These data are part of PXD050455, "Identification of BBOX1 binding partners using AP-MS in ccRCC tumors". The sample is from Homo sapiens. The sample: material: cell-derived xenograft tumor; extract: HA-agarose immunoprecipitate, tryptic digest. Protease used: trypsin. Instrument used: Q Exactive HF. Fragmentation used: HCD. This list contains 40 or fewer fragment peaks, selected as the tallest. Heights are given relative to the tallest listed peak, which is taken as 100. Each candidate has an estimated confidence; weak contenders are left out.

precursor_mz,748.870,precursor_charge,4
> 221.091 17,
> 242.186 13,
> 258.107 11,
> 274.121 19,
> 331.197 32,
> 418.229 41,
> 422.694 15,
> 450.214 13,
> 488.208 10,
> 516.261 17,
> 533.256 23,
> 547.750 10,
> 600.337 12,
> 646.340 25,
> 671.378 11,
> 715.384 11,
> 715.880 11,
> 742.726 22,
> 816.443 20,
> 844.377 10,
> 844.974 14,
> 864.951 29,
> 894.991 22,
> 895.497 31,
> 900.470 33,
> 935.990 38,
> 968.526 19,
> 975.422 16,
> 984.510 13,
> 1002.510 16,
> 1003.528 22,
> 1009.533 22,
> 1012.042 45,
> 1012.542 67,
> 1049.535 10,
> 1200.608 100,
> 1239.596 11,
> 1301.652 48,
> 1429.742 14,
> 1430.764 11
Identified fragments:
| m/z | ion |
|---|---|
| 1200.61 | y12+ |
| 1301.65 | y13+ |
| 418.23 | y4+ |
| 935.99 | y19++ |
| 900.47 | y18++ |
| 331.20 | y3+ |
| 864.95 | y17++ |
| 646.34 | y6+ |
| 533.26 | y5+ |
| 1009.53 | y20++ |
| 816.44 | y8+ |
| 274.12 | b2+ |
| 516.26 | b4+ |
| 975.42 | b8+ |
| 1002.51 | y10+ |
| 422.69 | b7++ |
| 1429.74 | y14+ |
| 984.51 | y10-H2O+ |
| 242.19 | internal IK |
| 715.88 | y14++ 13C |
| 258.11 | internal AGE |
| 715.38 | y14++ |
| 488.21 | b8++ |
| 844.38 | b7+ |
Top hit: LC(cam)KNPC(cam)AMFAAGEIKTPTGEGLLDSPSK (0.99)
Explained intensity: 63%
Cleavages seen: 16 of 27
Organism: Homo sapiens
Order not shown by the fragments: L1-C2, K3-N4, P5-A7, G12-I14, P17-T18, G19-E20, G21-L22, P26-K28